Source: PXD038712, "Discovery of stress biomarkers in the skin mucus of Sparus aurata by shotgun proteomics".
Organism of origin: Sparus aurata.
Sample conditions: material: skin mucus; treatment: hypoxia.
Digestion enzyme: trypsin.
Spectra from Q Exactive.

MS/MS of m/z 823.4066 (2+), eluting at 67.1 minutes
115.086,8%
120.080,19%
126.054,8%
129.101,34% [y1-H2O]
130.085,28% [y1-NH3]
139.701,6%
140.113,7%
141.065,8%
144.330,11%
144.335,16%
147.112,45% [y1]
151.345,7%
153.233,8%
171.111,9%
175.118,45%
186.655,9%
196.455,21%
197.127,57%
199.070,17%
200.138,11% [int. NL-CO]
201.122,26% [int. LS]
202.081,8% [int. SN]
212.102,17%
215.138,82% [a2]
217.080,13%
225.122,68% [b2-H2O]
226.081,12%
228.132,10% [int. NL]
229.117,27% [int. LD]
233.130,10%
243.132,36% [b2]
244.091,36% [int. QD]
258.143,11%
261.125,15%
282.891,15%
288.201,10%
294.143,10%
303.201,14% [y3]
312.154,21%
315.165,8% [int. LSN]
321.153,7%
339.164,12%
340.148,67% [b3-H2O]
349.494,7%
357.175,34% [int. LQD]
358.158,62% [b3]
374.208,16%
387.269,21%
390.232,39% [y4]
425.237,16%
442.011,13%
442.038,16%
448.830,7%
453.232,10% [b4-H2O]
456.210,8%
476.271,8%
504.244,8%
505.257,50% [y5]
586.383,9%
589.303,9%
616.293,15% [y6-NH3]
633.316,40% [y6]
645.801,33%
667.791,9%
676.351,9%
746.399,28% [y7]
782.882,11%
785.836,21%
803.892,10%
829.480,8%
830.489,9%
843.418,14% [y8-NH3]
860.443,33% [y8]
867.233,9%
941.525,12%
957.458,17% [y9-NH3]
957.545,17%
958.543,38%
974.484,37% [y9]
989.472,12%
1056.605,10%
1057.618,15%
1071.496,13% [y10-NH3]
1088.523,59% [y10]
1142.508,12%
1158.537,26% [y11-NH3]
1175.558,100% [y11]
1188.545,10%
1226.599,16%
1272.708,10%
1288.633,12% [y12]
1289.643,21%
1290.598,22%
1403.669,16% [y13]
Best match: ELDLSNNNLQDSGVK
P(correct): 50%
Close rivals: EIDLSNNNLQDSGVK [50%]
Precursor neutral mass: 1644.799 Da